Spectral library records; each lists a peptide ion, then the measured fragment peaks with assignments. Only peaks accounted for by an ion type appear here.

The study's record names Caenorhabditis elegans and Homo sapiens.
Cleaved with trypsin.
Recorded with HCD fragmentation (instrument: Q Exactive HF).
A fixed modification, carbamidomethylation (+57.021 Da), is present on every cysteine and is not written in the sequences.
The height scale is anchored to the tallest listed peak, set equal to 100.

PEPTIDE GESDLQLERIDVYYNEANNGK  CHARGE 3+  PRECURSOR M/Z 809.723
187.072 <100%> [b2+];
204.134 <32%> [y2+];
301.152 <47%> [y3-NH3+];
318.177 <39%> [y3+];
415.193 <31%> [y4-NH3+];
432.222 <36%> [y4+];
503.259 <45%> [y5+];
729.320 <30%> [y7-NH3+];
746.345 <75%> [y7+];
899.441 <31%> [y15++];
909.406 <46%> [y8+];
963.472 <39%> [y16++];
1256.613 <50%> [b11+]
Estimated confidence: 99%

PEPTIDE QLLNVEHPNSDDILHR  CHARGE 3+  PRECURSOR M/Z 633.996
175.119 <33%> [y1+];
214.155 <40%> [a2+];
224.139 <19%> [b2-H2O+];
228.135 <22%> [int(LN)];
242.150 <16%> [b2+];
249.098 <11%> [int(EH-H2O)];
267.109 <20%> [int(EH)];
425.262 <14%> [y3+];
533.766 <33%> [y9++];
538.348 <22%> [y4+];
593.298 <23%> [y10-H2O++];
602.297 <26%> [y10++];
627.992 <20%> [prec-H2O+++];
653.377 <16%> [y5+];
679.376 <23%> [b6-H2O+];
716.352 <12%> [y12++];
773.376 <23%> [y13++];
829.918 <23%> [y14++];
855.431 <19%> [y7+];
969.470 <20%> [y8+];
1066.528 <100%> [y9+]
Estimated confidence: 99%

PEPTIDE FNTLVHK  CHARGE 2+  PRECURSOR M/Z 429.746
72.081 <37%> [imm V];
84.081 <15%> [imm K-NH3];
86.097 <43%> [imm L/I];
87.056 <5%> [imm N];
110.072 <20%> [imm H];
120.081 <100%> [imm F];
129.102 <15%> [y1-H2O+];
130.087 <10%> [y1-NH3+];
147.113 <19%> [y1+];
216.098 <6%> [int(NT)];
237.135 <6%> [int(VH)];
245.092 <7%> [b2-NH3+];
262.118 <8%> [b2+];
266.162 <9%> [y2-H2O+];
284.172 <20%> [y2+];
383.241 <5%> [y3+];
597.376 <9%> [y5+];
711.418 <5%> [y6+]
Estimated confidence: 99%

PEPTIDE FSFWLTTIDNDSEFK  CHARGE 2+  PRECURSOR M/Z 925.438
129.102 <19%> [y1-H2O+];
130.086 <14%> [y1-NH3+];
147.113 <18%> [y1+];
159.092 <100%> [imm W];
207.113 <26%> [a2+];
215.139 <14%> [int(LT)];
217.099 <20%> [b2-H2O+];
235.108 <34%> [b2+];
272.176 <24%> [int(WL-CO)];
294.181 <36%> [y2+];
300.170 <15%> [int(WL)];
306.160 <34%> [int(FW-CO)];
334.155 <44%> [int(FW)];
364.166 <75%> [b3-H2O+];
382.176 <20%> [b3+];
421.187 <25%> [int(SFW)];
444.208 <12%> [int(TIDN)];
510.257 <36%> [y4+];
540.260 <19%> [a4+];
568.256 <17%> [b4+];
625.281 <17%> [y5+];
739.327 <31%> [y6+];
854.353 <41%> [y7+];
967.440 <25%> [y8+];
1068.486 <40%> [y9+];
1169.534 <83%> [y10+];
1282.618 <45%> [y11+]
Estimated confidence: 99%

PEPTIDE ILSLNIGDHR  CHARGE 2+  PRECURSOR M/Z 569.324
86.097 <100%> [imm L/I];
87.056 <5%> [imm N];
110.072 <15%> [imm H];
112.088 <5%> [imm R-NH3];
173.129 <31%> [int(LS-CO)];
175.119 <17%> [y1+];
199.181 <24%> [a2+];
201.123 <17%> [int(LS)];
227.175 <13%> [b2+];
228.134 <5%> [int(LN)];
296.197 <6%> [b3-H2O+];
312.178 <30%> [y2+];
314.209 <6%> [b3+];
484.227 <6%> [y4+];
711.352 <9%> [y6+];
911.470 <17%> [y8+]
Estimated confidence: 99%